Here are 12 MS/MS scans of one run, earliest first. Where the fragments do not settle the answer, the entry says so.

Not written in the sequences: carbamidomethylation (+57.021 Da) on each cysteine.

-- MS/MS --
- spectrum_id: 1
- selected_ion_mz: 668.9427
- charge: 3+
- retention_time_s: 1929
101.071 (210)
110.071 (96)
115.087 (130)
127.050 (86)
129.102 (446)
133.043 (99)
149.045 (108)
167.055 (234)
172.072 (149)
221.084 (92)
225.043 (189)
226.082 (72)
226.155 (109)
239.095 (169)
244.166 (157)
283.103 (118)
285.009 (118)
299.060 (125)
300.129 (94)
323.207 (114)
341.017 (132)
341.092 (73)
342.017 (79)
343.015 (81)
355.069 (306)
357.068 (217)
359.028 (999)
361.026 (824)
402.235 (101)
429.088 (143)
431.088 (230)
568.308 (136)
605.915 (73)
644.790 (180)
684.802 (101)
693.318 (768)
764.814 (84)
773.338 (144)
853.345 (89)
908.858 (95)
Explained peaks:
| m/z | ion |
|---|---|
| 244.166 | y2 |
| 644.790 | y10++ |
| 693.318 | y11++ |
| 773.338 | y12++ |
| 853.345 | y13++ |
| 172.072 | b2 |
| 300.129 | b3 |
| 129.102 | y1-H2O |
| 226.155 | y2-H2O |
| 684.802 | y11-NH3++ |
| 764.814 | y12-NH3++ |
| 908.858 | y14-NH3++ |
| 283.103 | b3-NH3 |
| 323.207 | PPK internal |
| 101.071 | Imm-Q |
| 133.043 | Imm-C(cam) |
Proposed peptide: GNQCCPPKQN(+0.98)QCCQPK
How sure: weak
Other contenders: GNQCCPPKQNQ(+0.98)CCQPK (very weak); GNQCCPPKQ(+0.98)NQCCQPK (very weak); GNQCCPPKQNQCCQ(+0.98)PK (very weak)
Localization is not certain.
Species: Homo sapiens

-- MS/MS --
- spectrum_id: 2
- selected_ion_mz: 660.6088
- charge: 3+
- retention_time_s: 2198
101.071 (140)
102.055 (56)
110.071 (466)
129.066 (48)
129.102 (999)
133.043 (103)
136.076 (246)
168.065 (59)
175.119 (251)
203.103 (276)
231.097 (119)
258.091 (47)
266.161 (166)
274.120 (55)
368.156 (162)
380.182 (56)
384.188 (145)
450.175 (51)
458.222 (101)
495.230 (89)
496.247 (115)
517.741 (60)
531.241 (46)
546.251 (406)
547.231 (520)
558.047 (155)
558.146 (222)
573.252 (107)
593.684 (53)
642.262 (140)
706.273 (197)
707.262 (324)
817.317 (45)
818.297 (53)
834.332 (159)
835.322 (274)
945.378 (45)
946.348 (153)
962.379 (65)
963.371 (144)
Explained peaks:
| m/z | ion |
|---|---|
| 175.119 | y1 |
| 450.175 | y3 |
| 547.231 | y4 |
| 274.120 | y4++ |
| 707.262 | y5 |
| 835.322 | y6 |
| 963.371 | y7 |
| 231.097 | b2 |
| 368.156 | b3 |
| 496.247 | b4 |
| 573.252 | b9++ |
| 818.297 | y6-NH3 |
| 946.348 | y7-NH3 |
| 203.103 | a2 |
| 258.091 | PC internal |
| 266.161 | HK internal |
| 101.071 | Imm-Q |
| 102.055 | Imm-E |
| 110.071 | Imm-H |
| 133.043 | Imm-C(cam) |
| 136.076 | Imm-Y |
Proposed peptide: TEHKPCTYQQCPCN(+0.98)R
How sure: very strong
Modified residues: deamidation on N14 | Molecular formula: C79H122N26O28S3 | Species: Homo sapiens

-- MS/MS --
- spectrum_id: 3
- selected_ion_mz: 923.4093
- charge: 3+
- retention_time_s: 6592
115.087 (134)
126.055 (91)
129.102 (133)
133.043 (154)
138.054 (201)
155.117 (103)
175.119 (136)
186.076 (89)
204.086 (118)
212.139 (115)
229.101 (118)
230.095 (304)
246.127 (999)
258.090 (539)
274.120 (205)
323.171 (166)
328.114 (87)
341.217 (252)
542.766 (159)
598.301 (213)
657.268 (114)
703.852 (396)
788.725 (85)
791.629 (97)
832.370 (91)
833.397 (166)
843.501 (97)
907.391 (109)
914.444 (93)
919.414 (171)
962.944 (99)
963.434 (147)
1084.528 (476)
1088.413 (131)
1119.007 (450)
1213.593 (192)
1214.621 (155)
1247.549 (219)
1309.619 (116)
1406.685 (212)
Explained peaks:
| m/z | ion |
|---|---|
| 341.217 | y3 |
| 598.301 | y5 |
| 1084.528 | y9 |
| 542.766 | y9++ |
| 1309.619 | y11 |
| 1406.685 | y12 |
| 703.852 | y12++ |
| 919.414 | y16++ |
| 962.944 | y17++ |
| 1119.007 | y20++ |
| 1247.549 | y22++ |
| 274.120 | b2 |
| 129.102 | y1-H2O |
| 133.043 | a1 |
| 246.127 | a2 |
| 230.095 | PC-CO internal |
| 258.090 | PC internal |
| 323.171 | PPQ internal |
| 657.268 | PCPSQS internal |
Proposed peptide: CLPCPSQSPSSCPPQPCTKPCPPK via the M+1 peak
How sure: strong
Modified residues: only the fixed ones | Molecular formula: C114H183N33O37S5 | Species: Homo sapiens

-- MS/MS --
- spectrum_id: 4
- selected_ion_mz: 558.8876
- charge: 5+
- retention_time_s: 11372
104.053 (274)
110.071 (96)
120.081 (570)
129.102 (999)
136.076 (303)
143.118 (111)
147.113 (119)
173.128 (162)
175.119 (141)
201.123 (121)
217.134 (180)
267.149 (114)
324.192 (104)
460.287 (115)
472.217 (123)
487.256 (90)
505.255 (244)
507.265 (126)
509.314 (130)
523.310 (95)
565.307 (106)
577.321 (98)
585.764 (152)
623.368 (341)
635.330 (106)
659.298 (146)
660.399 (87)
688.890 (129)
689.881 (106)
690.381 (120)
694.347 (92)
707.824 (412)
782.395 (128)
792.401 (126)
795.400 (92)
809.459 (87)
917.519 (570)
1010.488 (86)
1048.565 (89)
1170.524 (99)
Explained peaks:
| m/z | ion |
|---|---|
| 147.113 | y1 |
| 565.307 | y4 |
| 694.347 | y5 |
| 795.400 | y6 |
| 1010.488 | y8 |
| 1170.524 | y9 |
| 585.764 | y9++ |
| 659.298 | y10++ |
| 707.824 | y11++ |
| 472.217 | y11+++ |
| 201.123 | b2 |
| 509.314 | b10++ |
| 623.368 | b12++ |
| 688.890 | b13++ |
| 129.102 | y1-H2O |
| 173.128 | a2 |
| 104.053 | Imm-M |
| 120.081 | Imm-F |
Proposed peptide: SLKPLARPPGLDMPFCNTTEFRDK
How sure: strong
Modified residues: only the fixed ones | Molecular formula: C123H196N34O36S2 | Species: Homo sapiens

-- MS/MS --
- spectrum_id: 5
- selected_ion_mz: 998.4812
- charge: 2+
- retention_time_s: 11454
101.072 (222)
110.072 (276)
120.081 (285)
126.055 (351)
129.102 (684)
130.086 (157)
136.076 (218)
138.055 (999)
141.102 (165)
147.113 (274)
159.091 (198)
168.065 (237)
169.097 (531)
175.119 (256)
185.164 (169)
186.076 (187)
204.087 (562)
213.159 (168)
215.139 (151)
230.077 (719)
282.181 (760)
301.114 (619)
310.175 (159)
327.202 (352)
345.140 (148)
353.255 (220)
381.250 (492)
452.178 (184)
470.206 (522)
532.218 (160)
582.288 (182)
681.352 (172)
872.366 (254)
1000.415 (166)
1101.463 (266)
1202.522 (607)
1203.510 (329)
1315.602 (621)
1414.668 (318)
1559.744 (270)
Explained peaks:
| m/z | ion |
|---|---|
| 147.113 | y1 |
| 310.175 | y2 |
| 470.206 | y3 |
| 872.366 | y6 |
| 1000.415 | y7 |
| 1101.463 | y8 |
| 1202.522 | y9 |
| 1315.602 | y10 |
| 1414.668 | y11 |
| 230.077 | b2 |
| 301.114 | b3 |
| 582.288 | b6 |
| 681.352 | b7 |
| 129.102 | y1-H2O |
| 130.086 | y1-NH3 |
| 452.178 | b5-NH3 |
| 282.181 | PAL internal |
| 381.250 | PALV internal |
| 101.072 | Imm-Q |
| 136.076 | Imm-Y |
Proposed peptide: NDAPALVITTQCEICYK
How sure: very strong
Modified residues: only the fixed ones | Molecular formula: C85H138N22O29S2 | Species: Homo sapiens

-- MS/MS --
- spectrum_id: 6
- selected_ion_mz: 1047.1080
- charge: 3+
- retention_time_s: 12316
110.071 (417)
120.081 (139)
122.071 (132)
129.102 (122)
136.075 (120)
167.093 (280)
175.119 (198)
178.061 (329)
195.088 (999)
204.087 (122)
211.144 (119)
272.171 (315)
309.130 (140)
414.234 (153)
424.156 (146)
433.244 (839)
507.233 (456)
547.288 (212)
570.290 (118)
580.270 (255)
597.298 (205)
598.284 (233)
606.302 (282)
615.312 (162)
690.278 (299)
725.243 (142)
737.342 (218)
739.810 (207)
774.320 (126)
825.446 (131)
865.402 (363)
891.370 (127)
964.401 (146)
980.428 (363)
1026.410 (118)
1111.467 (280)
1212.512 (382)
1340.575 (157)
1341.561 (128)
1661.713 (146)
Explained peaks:
| m/z | ion |
|---|---|
| 175.119 | y1 |
| 507.233 | y4 |
| 606.302 | y5 |
| 737.342 | y6 |
| 865.402 | y7 |
| 980.428 | y8 |
| 1111.467 | y9 |
| 1212.512 | y10 |
| 1340.575 | y11 |
| 1661.713 | y14 |
| 195.088 | b2 |
| 309.130 | b3 |
| 424.156 | b4 |
| 725.243 | b7 |
| 1026.410 | b10 |
| 690.278 | b13++ |
| 739.810 | b14++ |
| 964.401 | b18++ |
| 774.320 | b15-H2O++ |
| 891.370 | b17-H2O++ |
| 167.093 | a2 |
| 110.071 | Imm-H |
| 120.081 | Imm-F |
Proposed peptide: GHNDGEDSLTHTDVSSFQTMDQMVSNMR
How sure: very strong
Modified residues: none | Molecular formula: C125H195N39O50S3 | Species: Homo sapiens

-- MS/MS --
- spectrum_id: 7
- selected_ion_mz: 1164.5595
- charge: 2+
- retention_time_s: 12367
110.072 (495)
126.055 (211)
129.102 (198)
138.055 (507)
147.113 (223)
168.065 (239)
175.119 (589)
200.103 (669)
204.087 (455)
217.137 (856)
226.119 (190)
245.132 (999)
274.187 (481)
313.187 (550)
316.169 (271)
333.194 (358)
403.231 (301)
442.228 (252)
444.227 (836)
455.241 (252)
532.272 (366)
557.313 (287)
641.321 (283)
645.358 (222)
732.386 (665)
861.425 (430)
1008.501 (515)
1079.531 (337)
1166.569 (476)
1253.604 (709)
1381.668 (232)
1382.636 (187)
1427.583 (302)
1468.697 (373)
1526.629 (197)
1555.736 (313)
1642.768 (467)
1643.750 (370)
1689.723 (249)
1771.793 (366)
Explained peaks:
| m/z | ion |
|---|---|
| 175.119 | y1 |
| 274.187 | y2 |
| 403.231 | y3 |
| 532.272 | y4 |
| 645.358 | y5 |
| 732.386 | y6 |
| 861.425 | y7 |
| 1008.501 | y8 |
| 1079.531 | y9 |
| 1166.569 | y10 |
| 1253.604 | y11 |
| 1381.668 | y12 |
| 1468.697 | y13 |
| 1555.736 | y14 |
| 1642.768 | y15 |
| 1771.793 | y16 |
| 245.132 | b2 |
| 316.169 | b3 |
| 444.227 | b4 |
| 557.313 | b5 |
| 217.137 | a2 |
| 200.103 | AQ internal |
| 313.187 | IAQ internal |
| 442.228 | AQIE internal |
Proposed peptide: MIAQIESSSQSSAFESLEEVR
How sure: very strong
Modified residues: none | Molecular formula: C97H158N26O38S | Species: Homo sapiens

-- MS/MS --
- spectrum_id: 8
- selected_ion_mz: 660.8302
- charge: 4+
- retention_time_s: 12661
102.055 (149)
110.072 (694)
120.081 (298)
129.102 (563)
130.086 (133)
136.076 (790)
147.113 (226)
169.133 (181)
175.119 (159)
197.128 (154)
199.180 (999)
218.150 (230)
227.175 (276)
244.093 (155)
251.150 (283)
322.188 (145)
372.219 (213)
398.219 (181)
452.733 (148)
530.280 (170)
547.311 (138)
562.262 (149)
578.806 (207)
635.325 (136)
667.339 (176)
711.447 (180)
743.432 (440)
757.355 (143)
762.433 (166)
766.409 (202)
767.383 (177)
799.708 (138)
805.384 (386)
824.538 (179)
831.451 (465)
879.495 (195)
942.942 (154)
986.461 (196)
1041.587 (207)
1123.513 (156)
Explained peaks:
| m/z | ion |
|---|---|
| 147.113 | y1 |
| 218.150 | y2 |
| 986.461 | y8 |
| 1123.513 | y9 |
| 562.262 | y9++ |
| 757.355 | y12++ |
| 942.942 | y15++ |
| 805.384 | y20+++ |
| 227.175 | b2 |
| 129.102 | y1-H2O |
| 130.086 | y1-NH3 |
| 199.180 | a2 |
| 244.093 | NE internal |
| 251.150 | LH internal |
| 322.188 | HLA internal |
| 102.055 | Imm-E |
| 110.072 | Imm-H |
| 136.076 | Imm-Y |
Proposed peptide: LLNESAKEELYNLHEEMEHLAK
How sure: strong
Modified residues: none | Molecular formula: C115H182N30O39S | Species: Homo sapiens

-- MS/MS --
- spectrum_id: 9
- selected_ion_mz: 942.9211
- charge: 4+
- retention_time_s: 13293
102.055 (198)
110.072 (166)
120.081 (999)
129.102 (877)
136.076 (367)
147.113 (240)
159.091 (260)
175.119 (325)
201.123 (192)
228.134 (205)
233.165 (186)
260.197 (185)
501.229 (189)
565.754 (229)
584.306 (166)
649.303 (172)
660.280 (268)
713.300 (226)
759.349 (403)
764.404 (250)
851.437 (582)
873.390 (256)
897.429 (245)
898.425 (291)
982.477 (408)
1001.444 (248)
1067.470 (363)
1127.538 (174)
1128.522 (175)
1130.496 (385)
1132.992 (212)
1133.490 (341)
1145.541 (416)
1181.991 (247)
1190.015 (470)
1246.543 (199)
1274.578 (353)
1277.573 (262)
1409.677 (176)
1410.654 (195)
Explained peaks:
| m/z | ion |
|---|---|
| 147.113 | y1 |
| 260.197 | y2 |
| 1409.677 | y11 |
| 1067.470 | y18++ |
| 1132.992 | y19++ |
| 1190.015 | y20++ |
| 1246.543 | y21++ |
| 660.280 | b6 |
| 759.349 | b7 |
| 873.390 | b8 |
| 1001.444 | b9 |
| 501.229 | b9++ |
| 1130.496 | b10 |
| 565.754 | b10++ |
| 1277.573 | b11 |
| 129.102 | y1-H2O |
| 228.134 | IN internal |
| 102.055 | Imm-E |
| 110.072 | Imm-H |
| 120.081 | Imm-F |
| 159.091 | Imm-W |
| 1133.490 | y19++ iso1 |
Proposed peptide: KTGDEEVNQEFINMNESDAHAFDEEWQSEVLK
How sure: strong
Modified residues: none | Molecular formula: C161H238N42O61S | Species: Homo sapiens

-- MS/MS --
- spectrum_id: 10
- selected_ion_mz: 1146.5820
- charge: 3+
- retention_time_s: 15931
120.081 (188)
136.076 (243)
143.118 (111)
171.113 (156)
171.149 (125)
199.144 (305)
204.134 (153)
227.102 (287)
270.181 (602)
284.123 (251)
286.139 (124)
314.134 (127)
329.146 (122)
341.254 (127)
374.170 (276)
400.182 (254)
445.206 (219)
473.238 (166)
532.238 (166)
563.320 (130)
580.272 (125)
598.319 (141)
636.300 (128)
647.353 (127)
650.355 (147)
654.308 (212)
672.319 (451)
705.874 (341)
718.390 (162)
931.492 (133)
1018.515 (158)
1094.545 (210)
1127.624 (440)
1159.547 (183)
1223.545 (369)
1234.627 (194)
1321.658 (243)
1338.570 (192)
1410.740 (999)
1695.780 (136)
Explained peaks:
| m/z | ion |
|---|---|
| 204.134 | y2 |
| 647.353 | y6 |
| 718.390 | y7 |
| 1127.624 | y11 |
| 1410.740 | y14 |
| 705.874 | y14++ |
| 672.319 | b7 |
| 1234.627 | b13 |
| 1321.658 | b14 |
| 286.139 | b3-H2O |
| 654.308 | b7-H2O |
| 143.118 | AV-CO internal |
| 171.113 | AV internal |
| 227.102 | PE internal |
| 284.123 | PAD internal |
| 314.134 | SPE internal |
| 374.170 | PEF internal |
| 445.206 | PEFA internal |
| 563.320 | PPPTAV internal |
| 580.272 | PADPAQ internal |
| 120.081 | Imm-F |
| 136.076 | Imm-Y |
Proposed peptide: TTTPPSSPPPTAVSPEFAYVPADPAQLAAQMLGK
How sure: weak

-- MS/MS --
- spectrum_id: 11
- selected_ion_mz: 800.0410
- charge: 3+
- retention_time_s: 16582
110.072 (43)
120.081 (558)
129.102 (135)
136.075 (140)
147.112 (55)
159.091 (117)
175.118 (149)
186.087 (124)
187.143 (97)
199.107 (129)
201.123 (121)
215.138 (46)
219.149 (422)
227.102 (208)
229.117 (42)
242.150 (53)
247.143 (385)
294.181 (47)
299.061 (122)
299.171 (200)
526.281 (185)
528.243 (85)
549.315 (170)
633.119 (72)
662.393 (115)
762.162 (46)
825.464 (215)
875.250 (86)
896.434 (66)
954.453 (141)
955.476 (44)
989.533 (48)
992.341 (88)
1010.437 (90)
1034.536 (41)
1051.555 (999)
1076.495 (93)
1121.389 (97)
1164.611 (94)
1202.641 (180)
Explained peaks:
| m/z | ion |
|---|---|
| 175.118 | y1 |
| 549.315 | y4 |
| 662.393 | y5 |
| 825.464 | y6 |
| 1051.555 | y8 |
| 526.281 | y8++ |
| 229.117 | b2 |
| 1034.536 | y8-NH3 |
| 1076.495 | y17-H2O++ |
| 201.123 | a2 |
| 199.107 | PE-CO internal |
| 227.102 | PE internal |
| 120.081 | Imm-F |
| 136.075 | Imm-Y |
Proposed peptide: DLIMDN(+0.98)CEELIPEYLNFIR
How sure: moderate
Other contenders: DLIMDNCEELIPEYLNFIR via the M+1 peak (very weak)
Deamidation and a 13C precursor both add about 1 Da.
Species: Homo sapiens

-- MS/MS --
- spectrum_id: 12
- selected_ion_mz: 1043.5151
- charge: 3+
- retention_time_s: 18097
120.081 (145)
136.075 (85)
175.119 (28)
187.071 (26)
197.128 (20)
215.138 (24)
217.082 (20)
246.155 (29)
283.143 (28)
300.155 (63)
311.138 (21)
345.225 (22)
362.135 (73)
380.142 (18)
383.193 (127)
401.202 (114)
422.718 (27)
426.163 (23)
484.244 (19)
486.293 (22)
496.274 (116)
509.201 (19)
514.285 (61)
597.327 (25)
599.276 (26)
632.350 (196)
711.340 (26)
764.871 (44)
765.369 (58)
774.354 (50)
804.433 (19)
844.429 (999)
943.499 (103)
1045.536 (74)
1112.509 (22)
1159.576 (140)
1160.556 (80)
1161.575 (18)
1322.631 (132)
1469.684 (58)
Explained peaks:
| m/z | ion |
|---|---|
| 175.119 | y1 |
| 246.155 | y2 |
| 345.225 | y3 |
| 632.350 | y5 |
| 844.429 | y7 |
| 422.718 | y7++ |
| 943.499 | y8 |
| 1159.576 | y10 |
| 1322.631 | y11 |
| 187.071 | b2 |
| 300.155 | b3 |
| 401.202 | b4 |
| 514.285 | b5 |
| 383.193 | b4-H2O |
| 496.274 | b5-H2O |
| 597.327 | b6-H2O |
| 486.293 | a5 |
| 197.128 | VP internal |
| 215.138 | LT internal |
| 217.082 | TD internal |
| 283.143 | FY-CO internal |
| 311.138 | FY internal |
| 362.135 | YDT-H2O internal |
| 380.142 | YDT internal |
| 426.163 | FYD internal |
| 599.276 | PDTWV internal |
| 120.081 | Imm-F |
| 136.075 | Imm-Y |
Proposed peptide: GELTITTDVEDLSTALFYDTVPDTWVAR
How sure: strong
Modified residues: none | Molecular formula: C140H214N32O49 | Species: Homo sapiens

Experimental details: Material from Homo sapiens was analysed. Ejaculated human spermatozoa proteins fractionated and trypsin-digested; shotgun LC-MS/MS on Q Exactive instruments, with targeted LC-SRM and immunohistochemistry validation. Sample conditions: material: ejaculated spermatozoa. enzyme=trypsin. Fragmentation method: HCD.